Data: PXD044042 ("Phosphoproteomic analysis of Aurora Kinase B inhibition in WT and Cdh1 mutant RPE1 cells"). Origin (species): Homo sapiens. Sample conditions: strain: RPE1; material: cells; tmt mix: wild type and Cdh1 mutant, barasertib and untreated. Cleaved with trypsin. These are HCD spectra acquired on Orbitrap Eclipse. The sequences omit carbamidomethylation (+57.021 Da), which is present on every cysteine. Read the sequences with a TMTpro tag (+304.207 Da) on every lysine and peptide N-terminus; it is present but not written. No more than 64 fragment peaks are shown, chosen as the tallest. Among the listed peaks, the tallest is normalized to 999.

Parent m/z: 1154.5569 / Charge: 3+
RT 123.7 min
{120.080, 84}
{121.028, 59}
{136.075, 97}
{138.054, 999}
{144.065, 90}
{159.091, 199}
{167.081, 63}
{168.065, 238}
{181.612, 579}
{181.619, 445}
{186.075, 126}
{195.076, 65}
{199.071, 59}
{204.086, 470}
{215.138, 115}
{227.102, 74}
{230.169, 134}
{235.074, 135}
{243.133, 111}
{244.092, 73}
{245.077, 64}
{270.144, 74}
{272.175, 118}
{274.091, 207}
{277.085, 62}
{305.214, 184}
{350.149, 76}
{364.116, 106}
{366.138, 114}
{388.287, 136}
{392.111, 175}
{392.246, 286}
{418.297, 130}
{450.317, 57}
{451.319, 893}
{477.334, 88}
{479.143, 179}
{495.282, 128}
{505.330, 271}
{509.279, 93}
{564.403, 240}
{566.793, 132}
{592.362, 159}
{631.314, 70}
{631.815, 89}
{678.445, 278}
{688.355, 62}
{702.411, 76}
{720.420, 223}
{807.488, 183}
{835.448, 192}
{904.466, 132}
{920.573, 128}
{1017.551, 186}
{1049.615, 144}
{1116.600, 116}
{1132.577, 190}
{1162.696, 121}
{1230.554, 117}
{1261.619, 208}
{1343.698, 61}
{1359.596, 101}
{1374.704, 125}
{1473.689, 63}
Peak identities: immonium Y (136.075), immonium W (159.091), internal EL-CO (215.138), internal SM(+15.99) (235.074), internal EL (243.133), internal QD (244.092), internal DE (245.077), internal M(+15.99)E (277.085), whole tag (305.214), internal YW (350.149), internal SM(+15.99)E (364.116), internal M(+15.99)ED (392.111), b1 (392.246), y1 (451.319), a2 (477.334), internal SM(+15.99)ED (479.143), b2 (505.330), y2 (564.403), b3 (592.362), y3 (678.445), b4-H2O (702.411), b4 (720.420), y4 (807.488), b5 (835.448), b6-H3PO4 (904.466), y5 (920.573), b7-H3PO4 (1017.551), y6 (1049.615), b8-H3PO4 (1132.577), y7 (1162.696), b8 (1230.554), b9-H3PO4 (1261.619), b9 (1359.596), b10-H3PO4 (1374.704)
Top hit: SISQDS(+79.97)LDELSM(+15.99)EDYWIELENIK [99%]
PTMs: phosphorylation on S6 and oxidation on M12
Error: -0.2 ppm
Share of listed intensity explained: 54%
Protein match: Rho GTPase-activating protein 18 (ARHGAP18, Q8N392)
Position in protein: 64-86
Protein's organism: Homo sapiens
Order taken from the database: S6-D8, L10-W16